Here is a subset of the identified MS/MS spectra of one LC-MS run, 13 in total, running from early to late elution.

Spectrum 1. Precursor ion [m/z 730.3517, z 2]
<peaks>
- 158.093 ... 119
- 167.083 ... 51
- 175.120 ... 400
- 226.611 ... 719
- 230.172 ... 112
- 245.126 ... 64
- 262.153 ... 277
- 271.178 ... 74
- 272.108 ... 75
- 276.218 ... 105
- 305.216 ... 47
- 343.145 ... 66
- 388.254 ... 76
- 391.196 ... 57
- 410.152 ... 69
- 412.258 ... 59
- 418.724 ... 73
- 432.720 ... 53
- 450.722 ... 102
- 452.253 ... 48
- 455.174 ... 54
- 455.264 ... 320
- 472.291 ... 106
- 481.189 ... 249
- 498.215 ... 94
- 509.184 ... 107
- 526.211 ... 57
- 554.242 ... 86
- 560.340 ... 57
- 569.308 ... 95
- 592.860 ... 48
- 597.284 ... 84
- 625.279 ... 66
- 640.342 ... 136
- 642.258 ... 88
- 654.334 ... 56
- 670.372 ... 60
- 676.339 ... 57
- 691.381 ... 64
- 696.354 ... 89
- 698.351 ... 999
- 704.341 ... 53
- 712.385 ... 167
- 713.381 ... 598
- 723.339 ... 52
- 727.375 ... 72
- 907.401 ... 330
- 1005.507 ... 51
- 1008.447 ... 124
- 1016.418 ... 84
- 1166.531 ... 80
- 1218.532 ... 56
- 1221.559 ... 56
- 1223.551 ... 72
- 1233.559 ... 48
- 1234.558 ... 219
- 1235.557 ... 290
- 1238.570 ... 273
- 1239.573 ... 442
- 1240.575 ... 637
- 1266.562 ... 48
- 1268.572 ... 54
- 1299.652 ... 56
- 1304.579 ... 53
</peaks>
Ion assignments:
175.12	y1 +R
262.15	y2 +S
391.20	y3 +E
907.40	y8
1008.45	y9 +T
452.25	b1 +(tmtpro)-M(ox)
158.09	y1-NH3
245.13	y2-NH3
560.34	b3-CH4SO
691.38	b4-CH4SO
1005.51	b7-CH4SO
698.35	p-CH4SO++
305.22	intact tag
Sequences that fit: {"(tmtpro)-M(ox)TAMANEESR": "90%"}

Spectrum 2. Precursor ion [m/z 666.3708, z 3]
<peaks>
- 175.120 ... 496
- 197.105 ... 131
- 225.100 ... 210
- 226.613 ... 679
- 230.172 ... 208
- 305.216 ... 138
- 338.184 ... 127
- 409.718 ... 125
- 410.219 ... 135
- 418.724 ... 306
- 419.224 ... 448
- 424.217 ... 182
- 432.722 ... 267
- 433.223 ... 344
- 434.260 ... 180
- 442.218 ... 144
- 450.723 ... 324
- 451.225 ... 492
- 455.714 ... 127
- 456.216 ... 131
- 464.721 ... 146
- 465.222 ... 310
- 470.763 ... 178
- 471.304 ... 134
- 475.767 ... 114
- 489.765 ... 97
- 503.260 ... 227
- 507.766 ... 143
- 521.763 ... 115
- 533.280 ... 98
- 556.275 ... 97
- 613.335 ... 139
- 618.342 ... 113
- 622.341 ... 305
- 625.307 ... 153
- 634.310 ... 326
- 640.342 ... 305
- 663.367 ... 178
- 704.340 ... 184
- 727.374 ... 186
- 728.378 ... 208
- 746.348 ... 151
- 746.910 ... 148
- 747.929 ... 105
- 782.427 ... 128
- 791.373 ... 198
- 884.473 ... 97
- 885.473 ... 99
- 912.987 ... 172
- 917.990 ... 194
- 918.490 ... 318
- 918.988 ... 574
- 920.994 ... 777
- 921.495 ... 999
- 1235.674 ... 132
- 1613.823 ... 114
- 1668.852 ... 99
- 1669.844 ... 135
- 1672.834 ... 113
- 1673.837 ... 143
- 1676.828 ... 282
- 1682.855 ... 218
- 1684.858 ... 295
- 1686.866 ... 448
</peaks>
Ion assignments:
175.12	y1 +R
503.26	y4 +QAE
746.35	y7 +GGE
1235.67	y9 +GK(tmtpro)
618.34	y9++
746.91	y12++ +GTV
782.43	y13++ +A
434.26	b1 +(tmtpro)-E
663.37	b4 +AGT
747.93	b10++
305.22	intact tag
Sequences that fit: {"(tmtpro)-EAGTVGK(tmtpro)GGEQAER": "90%"}

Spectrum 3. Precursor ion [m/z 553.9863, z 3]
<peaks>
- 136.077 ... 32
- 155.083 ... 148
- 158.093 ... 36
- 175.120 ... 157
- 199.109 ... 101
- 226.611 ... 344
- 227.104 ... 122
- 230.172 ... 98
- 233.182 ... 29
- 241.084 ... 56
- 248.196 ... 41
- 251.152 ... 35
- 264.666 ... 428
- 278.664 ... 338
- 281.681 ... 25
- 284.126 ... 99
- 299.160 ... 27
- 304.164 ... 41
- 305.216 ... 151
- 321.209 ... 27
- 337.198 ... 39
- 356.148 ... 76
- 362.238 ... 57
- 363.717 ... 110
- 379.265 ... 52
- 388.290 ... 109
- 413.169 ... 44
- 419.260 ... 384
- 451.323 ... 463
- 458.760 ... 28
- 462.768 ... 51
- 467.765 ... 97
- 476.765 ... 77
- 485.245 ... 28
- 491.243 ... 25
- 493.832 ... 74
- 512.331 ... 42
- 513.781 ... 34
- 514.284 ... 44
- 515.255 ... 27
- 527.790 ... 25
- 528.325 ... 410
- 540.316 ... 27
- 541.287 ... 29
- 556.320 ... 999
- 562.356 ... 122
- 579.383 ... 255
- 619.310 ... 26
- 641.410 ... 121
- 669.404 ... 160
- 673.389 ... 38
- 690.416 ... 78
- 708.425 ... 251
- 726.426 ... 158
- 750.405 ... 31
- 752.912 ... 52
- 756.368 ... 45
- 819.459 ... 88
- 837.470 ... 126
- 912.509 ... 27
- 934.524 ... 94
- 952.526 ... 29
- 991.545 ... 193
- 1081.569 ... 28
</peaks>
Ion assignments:
451.32	y1 +K(tmtpro)
579.38	y2 +Q
708.43	y3 +E
837.47	y4 +E
934.52	y5 +P
467.77	y5++
991.55	y6 +G
362.24	b1 +(tmtpro)-G
419.26	b2 +G
556.32	b3 +H
278.66	b3++
669.40	b4 +I
726.43	b5 +G
363.72	b5++
952.53	b7 +PE
476.77	b7++
1081.57	b8 +E
541.29	b8++
562.36	y2-NH3
281.68	y2-NH3++
690.42	y3-H2O
819.46	y4-H2O
458.76	y5-H2O++
528.33	a3
641.41	a4
155.08	int. GP
199.11	int. PE-CO
227.10	int. PE
251.15	int. HI
284.13	int. GPE
356.15	int. PEE
413.17	int. GPEE
305.22	intact tag
Sequences that fit: {"(tmtpro)-GGHIGPEEQK(tmtpro)": "99%"}

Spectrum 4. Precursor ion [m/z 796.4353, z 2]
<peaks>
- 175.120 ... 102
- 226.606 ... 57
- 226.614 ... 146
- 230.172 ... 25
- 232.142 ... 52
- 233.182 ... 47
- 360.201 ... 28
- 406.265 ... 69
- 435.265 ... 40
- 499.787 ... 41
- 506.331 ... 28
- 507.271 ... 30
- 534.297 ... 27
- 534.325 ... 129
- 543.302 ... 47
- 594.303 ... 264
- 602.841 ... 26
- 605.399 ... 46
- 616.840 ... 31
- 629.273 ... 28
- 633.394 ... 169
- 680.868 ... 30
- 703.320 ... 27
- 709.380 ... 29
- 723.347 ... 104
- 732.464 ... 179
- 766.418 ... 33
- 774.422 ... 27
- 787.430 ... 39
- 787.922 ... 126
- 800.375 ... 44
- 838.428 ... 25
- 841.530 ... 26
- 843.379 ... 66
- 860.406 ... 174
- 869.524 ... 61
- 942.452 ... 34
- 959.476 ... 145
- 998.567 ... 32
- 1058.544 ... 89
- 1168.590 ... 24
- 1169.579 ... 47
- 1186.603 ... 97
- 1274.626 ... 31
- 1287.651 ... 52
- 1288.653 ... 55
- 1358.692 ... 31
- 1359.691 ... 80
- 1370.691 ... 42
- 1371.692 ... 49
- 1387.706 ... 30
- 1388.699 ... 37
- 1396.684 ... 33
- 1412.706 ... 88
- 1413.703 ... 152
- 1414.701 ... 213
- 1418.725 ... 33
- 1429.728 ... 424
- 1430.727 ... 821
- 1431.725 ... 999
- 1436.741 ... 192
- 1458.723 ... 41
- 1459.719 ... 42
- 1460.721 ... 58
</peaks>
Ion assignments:
175.12	y1 +R
232.14	y2 +G
360.20	y3 +Q
507.27	y4 +F
594.30	y5 +S
723.35	y6 +E
860.41	y7 +H
959.48	y8 +V
1058.54	y9 +V
1186.60	y10 +Q
406.27	b1 +(tmtpro)-T
534.33	b2 +Q
633.39	b3 +V
732.46	b4 +V
869.52	b5 +H
435.27	b5++
998.57	b6 +E
499.79	b6++
543.30	b7++ +S
616.84	b8++ +F
680.87	b9++ +Q
709.38	b10++ +G
843.38	y7-NH3
942.45	y8-NH3
1168.59	y10-H2O
1169.58	y10-NH3
534.30	b7-H2O++
506.33	a2
605.40	a3
841.53	a5
787.43	p-H2O++
787.92	p-NH3++
Sequences that fit: {"(tmtpro)-TQVVHESFQGR": "99%"}

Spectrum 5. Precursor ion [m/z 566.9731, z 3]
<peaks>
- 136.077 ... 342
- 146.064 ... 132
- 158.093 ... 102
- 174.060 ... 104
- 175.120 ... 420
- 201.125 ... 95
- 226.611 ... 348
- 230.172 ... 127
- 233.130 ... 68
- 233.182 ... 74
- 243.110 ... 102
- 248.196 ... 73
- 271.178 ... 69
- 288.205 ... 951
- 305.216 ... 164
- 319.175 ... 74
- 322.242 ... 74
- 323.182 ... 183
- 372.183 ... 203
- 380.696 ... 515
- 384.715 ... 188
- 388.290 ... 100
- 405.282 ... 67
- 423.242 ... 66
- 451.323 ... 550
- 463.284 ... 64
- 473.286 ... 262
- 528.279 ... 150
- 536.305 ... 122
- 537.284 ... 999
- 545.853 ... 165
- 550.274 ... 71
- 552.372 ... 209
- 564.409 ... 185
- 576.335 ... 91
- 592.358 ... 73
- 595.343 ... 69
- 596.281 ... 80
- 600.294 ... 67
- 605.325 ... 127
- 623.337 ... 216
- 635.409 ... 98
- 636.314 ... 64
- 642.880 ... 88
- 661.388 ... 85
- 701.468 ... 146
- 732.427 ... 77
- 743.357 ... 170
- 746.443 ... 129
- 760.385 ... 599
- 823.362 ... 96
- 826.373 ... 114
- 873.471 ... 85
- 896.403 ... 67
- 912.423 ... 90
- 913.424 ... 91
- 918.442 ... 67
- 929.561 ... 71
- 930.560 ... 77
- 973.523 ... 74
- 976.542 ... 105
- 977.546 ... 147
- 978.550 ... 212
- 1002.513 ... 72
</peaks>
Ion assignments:
451.32	y1 +K(tmtpro)
564.41	y2 +I
701.47	y3 +H
463.28	y5++ +SH
174.06	b1 +(ac)-M
146.06	a1
305.22	intact tag
Sequences that fit: {"(ac)-MNQTASVSHHIK(tmtpro)": "90%"}

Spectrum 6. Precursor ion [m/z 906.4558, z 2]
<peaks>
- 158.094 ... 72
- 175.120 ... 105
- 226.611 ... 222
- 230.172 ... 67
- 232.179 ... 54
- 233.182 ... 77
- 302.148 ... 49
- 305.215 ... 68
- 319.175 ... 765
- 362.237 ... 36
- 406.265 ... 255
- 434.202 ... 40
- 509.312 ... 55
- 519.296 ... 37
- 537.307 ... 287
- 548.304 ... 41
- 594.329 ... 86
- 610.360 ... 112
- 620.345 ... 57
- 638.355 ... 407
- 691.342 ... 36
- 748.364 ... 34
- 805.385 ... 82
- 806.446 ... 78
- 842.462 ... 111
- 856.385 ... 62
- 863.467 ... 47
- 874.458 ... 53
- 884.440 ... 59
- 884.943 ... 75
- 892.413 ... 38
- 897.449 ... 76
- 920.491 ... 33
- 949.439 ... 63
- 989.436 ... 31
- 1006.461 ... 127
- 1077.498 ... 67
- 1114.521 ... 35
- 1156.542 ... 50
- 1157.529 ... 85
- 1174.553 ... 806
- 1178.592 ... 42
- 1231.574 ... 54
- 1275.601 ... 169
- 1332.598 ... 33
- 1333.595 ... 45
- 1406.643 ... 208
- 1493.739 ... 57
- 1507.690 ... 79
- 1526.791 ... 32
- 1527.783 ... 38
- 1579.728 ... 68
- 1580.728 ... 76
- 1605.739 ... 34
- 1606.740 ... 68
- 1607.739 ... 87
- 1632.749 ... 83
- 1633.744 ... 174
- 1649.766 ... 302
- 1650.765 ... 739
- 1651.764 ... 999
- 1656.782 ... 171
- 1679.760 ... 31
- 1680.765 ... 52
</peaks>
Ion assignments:
175.12	y1 +R
319.18	y3 +SG
434.20	y4 +D
691.34	y7 +GLS
748.36	y8 +G
805.39	y9 +G
892.41	y10 +S
949.44	y11 +G
1006.46	y12 +G
1077.50	y13 +A
1174.55	y14 +P
1275.60	y15 +T
1406.64	y16 +M
406.27	b1 +(tmtpro)-T
537.31	b2 +M
638.36	b3 +T
806.45	b5 +PA
863.47	b6 +G
920.49	b7 +G
1178.59	b11
1493.74	b14 +LSD
158.09	y1-NH3
302.15	y3-NH3
989.44	y12-NH3
1156.54	y14-H2O
1157.53	y14-NH3
519.30	b2-H2O
620.35	b3-H2O
509.31	a2
610.36	a3
897.45	p-H2O++
305.22	intact tag
Sequences that fit: {"(tmtpro)-TMTPAGGSGGGLSDSGR": "99%"}

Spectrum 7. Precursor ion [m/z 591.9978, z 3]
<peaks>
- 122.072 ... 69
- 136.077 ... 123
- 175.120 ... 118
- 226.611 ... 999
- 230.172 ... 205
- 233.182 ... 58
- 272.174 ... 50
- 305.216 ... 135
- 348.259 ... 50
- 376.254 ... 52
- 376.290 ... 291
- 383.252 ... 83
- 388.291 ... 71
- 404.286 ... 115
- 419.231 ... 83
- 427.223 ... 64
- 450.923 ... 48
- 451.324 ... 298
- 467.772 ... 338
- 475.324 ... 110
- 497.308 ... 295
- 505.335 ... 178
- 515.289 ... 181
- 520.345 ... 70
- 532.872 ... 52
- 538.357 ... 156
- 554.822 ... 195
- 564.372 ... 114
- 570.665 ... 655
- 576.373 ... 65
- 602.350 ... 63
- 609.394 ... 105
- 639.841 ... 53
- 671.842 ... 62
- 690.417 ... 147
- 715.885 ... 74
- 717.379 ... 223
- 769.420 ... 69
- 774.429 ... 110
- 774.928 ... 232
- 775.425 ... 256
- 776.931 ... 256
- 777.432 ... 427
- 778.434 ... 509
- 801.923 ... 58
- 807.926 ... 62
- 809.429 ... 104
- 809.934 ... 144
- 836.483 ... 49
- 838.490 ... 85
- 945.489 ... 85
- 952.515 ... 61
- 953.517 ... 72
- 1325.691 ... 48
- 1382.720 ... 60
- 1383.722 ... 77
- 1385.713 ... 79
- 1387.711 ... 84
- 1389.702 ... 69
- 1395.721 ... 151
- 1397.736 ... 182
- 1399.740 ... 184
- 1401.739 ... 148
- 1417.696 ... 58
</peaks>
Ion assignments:
451.32	y1 +K(tmtpro)
538.36	y2 +S
609.39	y3 +A
383.25	y4++ +R
497.31	y6++ +LD
554.82	y7++ +D
404.29	b1 +(tmtpro)-V
520.35	y2-H2O
602.35	b3-CH4SO
717.38	b4-CH4SO
945.49	b6-CH4SO
376.29	a1
570.67	p-CH4SO+++
305.22	intact tag
Sequences that fit: {"(tmtpro)-VM(ox)DDLDRASK(tmtpro)": "99%"}

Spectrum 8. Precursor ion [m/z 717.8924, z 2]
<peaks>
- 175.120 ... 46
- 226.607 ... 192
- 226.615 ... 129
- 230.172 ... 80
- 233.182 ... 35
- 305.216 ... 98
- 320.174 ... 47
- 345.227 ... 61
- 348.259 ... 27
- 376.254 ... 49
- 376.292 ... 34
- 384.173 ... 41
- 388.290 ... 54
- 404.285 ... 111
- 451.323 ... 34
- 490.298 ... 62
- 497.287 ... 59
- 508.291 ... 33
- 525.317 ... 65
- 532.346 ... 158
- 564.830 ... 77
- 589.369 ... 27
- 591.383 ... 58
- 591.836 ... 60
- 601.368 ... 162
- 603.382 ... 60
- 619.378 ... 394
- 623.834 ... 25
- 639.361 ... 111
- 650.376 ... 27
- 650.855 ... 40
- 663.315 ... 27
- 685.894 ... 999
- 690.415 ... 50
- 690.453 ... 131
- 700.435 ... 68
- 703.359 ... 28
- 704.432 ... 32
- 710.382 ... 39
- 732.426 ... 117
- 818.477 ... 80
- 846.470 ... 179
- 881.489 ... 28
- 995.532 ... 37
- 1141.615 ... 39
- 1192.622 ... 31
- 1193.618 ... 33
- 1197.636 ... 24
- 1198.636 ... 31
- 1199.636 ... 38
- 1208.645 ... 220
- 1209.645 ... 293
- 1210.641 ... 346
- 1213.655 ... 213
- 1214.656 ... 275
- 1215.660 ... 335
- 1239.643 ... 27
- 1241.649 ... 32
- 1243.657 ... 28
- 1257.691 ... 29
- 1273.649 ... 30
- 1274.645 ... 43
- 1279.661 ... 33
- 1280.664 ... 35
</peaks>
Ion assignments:
345.23	y3 +RLG
703.36	y6 +NPM(ox)
376.25	b1 +(tmtpro)-A
490.30	b2 +N
603.38	b3 +L
732.43	b4 +E
846.47	b5 +N
623.83	b8++ +PM(ox)R
525.32	y5-CH4SO
639.36	y6-CH4SO
881.49	y8-CH4SO
995.53	y9-CH4SO
348.26	a1
704.43	a4
818.48	a5
685.89	p-CH4SO++
305.22	intact tag
Sequences that fit: {"(tmtpro)-ANLENPM(ox)RLG": "90%"}

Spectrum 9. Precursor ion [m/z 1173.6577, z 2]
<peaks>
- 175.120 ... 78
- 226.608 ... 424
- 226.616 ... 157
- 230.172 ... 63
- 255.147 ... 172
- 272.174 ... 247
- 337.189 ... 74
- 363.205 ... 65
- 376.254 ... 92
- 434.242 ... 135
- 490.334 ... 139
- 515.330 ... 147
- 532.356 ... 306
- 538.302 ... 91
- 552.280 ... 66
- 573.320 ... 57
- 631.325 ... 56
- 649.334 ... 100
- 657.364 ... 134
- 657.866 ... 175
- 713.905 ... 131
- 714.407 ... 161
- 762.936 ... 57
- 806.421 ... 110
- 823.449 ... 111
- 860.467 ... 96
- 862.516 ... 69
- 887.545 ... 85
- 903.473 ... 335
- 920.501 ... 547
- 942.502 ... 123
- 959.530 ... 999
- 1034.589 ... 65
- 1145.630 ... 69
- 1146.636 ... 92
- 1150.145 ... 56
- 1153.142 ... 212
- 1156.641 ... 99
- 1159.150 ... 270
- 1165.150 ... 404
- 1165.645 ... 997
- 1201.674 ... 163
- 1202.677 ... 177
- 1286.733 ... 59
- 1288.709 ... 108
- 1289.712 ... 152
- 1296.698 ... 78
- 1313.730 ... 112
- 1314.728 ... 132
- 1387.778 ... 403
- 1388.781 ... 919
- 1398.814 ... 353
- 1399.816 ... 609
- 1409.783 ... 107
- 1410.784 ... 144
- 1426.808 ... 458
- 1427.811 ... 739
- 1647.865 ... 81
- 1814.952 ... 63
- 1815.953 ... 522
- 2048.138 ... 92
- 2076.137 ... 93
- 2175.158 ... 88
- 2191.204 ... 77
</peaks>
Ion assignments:
175.12	y1 +R
272.17	y2 +P
823.45	y8
920.50	y9 +P
1201.67	y12 +PAL
1288.71	y13 +S
1387.78	y14 +V
1814.95	y19
376.25	b1 +(tmtpro)-A
532.36	b2 +R
959.53	b7
1145.63	b9 +VS
1313.73	b11 +PA
657.36	b11++
1426.81	b12 +L
713.91	b12++
255.15	y2-NH3
806.42	y8-NH3
903.47	y9-NH3
515.33	b2-NH3
942.50	b7-NH3
1296.70	b11-NH3
1409.78	b12-NH3
1398.81	a12
1165.15	p-NH3++
337.19	int. PPAA
363.21	int. PPPA
434.24	int. PPPAA
552.28	int. PPAASQ
657.87	b11++ 13C
714.41	b12++ 13C
1146.64	b9 13C
1165.65	p-NH3++ 13C
1202.68	y12 13C
1289.71	y13 13C
1314.73	b11 13C
1410.78	b12-NH3 13C
1427.81	b12 13C
Sequences that fit: {"(tmtpro)-ARPAGSDVSPALPPPAASQPR": "99%"}

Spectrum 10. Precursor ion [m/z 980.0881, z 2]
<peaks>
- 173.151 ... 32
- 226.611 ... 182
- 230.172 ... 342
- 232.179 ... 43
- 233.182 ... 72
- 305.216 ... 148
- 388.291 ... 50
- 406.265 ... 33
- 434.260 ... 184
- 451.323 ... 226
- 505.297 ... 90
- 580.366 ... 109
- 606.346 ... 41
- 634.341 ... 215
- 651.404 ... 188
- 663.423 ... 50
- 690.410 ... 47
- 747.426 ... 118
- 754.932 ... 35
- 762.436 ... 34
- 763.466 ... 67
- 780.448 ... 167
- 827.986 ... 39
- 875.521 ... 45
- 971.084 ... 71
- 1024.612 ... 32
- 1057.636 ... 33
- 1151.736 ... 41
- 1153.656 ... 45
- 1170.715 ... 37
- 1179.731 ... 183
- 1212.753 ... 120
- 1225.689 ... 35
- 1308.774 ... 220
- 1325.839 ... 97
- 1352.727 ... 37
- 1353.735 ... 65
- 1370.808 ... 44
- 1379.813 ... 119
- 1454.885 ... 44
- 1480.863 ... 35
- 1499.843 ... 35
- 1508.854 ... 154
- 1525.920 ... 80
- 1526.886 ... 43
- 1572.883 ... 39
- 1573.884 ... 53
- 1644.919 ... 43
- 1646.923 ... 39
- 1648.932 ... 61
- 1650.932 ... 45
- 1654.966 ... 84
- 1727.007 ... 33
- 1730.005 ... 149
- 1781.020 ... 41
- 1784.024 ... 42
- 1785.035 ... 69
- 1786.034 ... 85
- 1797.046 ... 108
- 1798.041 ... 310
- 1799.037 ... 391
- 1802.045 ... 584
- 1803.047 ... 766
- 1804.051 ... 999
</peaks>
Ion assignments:
451.32	y1 +K(tmtpro)
580.37	y2 +E
651.40	y3 +A
780.45	y4 +E
1212.75	y5 +K(tmtpro)
1325.84	y6 +L
663.42	y6++
1454.89	y7 +E
1525.92	y8 +A
763.47	y8++
434.26	b1 +(tmtpro)-E
505.30	b2 +A
634.34	b3 +E
747.43	b4 +L
1179.73	b5 +K(tmtpro)
1308.77	b6 +E
1379.81	b7 +A
690.41	b7++
1508.85	b8 +E
754.93	b8++
762.44	y4-H2O
406.27	a1
606.35	a3
1151.74	a5
1480.86	a8
971.08	p-H2O++
305.22	intact tag
Sequences that fit: {"(tmtpro)-EAELK(tmtpro)EAEK(tmtpro)": "99%"}

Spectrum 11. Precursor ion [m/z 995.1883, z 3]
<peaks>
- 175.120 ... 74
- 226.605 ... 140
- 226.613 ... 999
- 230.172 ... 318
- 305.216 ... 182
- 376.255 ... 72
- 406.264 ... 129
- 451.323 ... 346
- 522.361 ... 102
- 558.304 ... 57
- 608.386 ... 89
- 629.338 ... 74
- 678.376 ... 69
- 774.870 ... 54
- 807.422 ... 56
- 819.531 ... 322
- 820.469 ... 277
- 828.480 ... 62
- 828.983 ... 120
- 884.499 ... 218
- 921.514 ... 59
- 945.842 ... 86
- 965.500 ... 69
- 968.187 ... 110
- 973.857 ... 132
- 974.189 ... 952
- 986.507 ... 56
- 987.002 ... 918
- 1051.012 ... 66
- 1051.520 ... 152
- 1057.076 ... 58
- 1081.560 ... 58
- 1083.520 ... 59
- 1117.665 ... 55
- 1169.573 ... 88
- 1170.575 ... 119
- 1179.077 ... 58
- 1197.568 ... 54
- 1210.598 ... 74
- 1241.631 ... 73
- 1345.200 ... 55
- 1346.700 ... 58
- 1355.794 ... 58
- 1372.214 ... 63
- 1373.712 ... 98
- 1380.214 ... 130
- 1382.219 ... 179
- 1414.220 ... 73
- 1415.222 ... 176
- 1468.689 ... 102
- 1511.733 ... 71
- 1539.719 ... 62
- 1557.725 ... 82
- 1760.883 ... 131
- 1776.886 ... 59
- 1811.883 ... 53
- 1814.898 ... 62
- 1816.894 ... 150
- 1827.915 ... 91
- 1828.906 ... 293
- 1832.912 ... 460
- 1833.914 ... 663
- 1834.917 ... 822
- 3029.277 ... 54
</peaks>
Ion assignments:
451.32	y1 +K(tmtpro)
819.53	y5
1355.79	y11
828.48	y14++ +GSR
406.26	b1 +(tmtpro)-T
678.38	b4 +GSQ
807.42	b5 +E
965.50	b7 +GT
973.86	p-CH4SO+++
305.22	intact tag
828.98	y14++ 13C
Sequences that fit: {"(tmtpro)-TGSQEGTSM(ox)EGSRPAAPAEPGTLK(tmtpro)": "90%"}

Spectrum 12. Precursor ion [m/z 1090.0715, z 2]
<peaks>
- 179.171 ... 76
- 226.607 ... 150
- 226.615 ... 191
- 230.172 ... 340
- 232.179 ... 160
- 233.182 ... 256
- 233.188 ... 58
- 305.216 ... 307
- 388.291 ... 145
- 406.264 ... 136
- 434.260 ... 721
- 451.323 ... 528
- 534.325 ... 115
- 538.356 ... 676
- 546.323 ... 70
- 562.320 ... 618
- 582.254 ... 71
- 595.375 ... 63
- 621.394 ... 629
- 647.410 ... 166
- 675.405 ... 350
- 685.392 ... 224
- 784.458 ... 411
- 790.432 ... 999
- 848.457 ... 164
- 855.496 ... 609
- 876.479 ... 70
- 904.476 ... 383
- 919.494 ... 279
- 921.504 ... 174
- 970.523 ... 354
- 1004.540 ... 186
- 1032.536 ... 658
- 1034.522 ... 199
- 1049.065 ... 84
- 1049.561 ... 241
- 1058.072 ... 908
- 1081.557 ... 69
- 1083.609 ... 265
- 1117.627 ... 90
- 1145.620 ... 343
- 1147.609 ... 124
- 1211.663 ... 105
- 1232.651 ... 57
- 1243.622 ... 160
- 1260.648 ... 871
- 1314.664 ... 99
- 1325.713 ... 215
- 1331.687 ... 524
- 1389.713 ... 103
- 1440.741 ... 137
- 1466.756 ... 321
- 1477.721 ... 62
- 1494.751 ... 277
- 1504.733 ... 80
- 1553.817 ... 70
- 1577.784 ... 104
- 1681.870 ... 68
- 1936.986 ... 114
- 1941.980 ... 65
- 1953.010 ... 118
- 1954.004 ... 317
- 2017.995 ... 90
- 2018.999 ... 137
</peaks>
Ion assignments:
451.32	y1 +K(tmtpro)
538.36	y2 +S
685.39	y3 +M(ox)
848.46	y4 +Y
919.49	y5 +A
1034.52	y6 +D
1147.61	y7 +L
1389.71	y9 +NQ
1504.73	y10 +D
434.26	b1 +(tmtpro)-E
562.32	b2 +Q
675.41	b3 +L
790.43	b4 +D
904.48	b5 +N
1032.54	b6 +Q
1145.62	b7 +L
1260.65	b8 +D
1331.69	b9 +A
1494.75	b10 +Y
621.39	y3-CH4SO
784.46	y4-CH4SO
855.50	y5-CH4SO
970.52	y6-CH4SO
1083.61	y7-CH4SO
1211.66	y8-CH4SO
1325.71	y9-CH4SO
1440.74	y10-CH4SO
1553.82	y11-CH4SO
1243.62	b8-NH3
1314.66	b9-NH3
1477.72	b10-NH3
1577.78	b11-CH4SO
406.26	a1
534.33	a2
647.41	a3
876.48	a5
1004.54	a6
1117.63	a7
1232.65	a8
1466.76	a10
1058.07	p-CH4SO++
1081.56	p-NH3++
305.22	intact tag
Sequences that fit: {"(tmtpro)-EQLDNQLDAYM(ox)SK(tmtpro)": "99%"}

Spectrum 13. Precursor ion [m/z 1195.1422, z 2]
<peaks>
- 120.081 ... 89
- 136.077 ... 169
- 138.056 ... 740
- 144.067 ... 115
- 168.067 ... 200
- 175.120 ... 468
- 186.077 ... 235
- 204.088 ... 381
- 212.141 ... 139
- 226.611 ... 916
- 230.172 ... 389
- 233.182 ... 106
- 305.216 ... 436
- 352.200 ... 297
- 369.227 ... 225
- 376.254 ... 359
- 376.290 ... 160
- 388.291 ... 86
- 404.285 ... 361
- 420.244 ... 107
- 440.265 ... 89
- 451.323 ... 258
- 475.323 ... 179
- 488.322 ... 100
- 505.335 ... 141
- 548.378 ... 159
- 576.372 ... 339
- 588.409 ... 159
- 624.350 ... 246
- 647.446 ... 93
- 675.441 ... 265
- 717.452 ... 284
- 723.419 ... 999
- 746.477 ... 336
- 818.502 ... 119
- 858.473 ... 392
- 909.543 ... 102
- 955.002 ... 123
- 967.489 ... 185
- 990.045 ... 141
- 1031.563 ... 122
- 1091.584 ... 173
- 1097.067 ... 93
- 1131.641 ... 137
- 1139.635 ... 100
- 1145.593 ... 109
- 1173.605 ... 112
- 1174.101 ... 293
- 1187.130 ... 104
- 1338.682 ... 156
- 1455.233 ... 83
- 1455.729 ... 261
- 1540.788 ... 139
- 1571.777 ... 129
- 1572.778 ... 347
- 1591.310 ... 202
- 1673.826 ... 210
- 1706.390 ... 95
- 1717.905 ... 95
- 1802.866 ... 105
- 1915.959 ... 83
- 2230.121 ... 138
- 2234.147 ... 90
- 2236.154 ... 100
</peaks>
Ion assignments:
175.12	y1 +R
488.32	y4 +SLI
858.47	y8
1571.78	y15
376.25	b1 +(tmtpro)-A
475.32	b2 +V
588.41	b3 +L
717.45	b4 +E
818.50	b5 +T
305.22	intact tag
Sequences that fit: {"(tmtpro)-AVLETPSTQGQDGSPESLIR": "90%"}

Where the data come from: Species of origin: Mus musculus. The study examines how protein solubility changes in mouse neocortex during aging, profiling the insoluble proteome (insolubilome) as a readout of proteostasis. Neocortex tissue fractions from mice of different ages were labelled with 18-plex TMT, pooled and fractionated, so every run contains all conditions. Sample conditions: run type: fraction series; material: neocortex; fraction: basic pH fraction 54. Proteolysis was carried out with trypsin. Instrument = Orbitrap Exploris 480; fragmentation = HCD.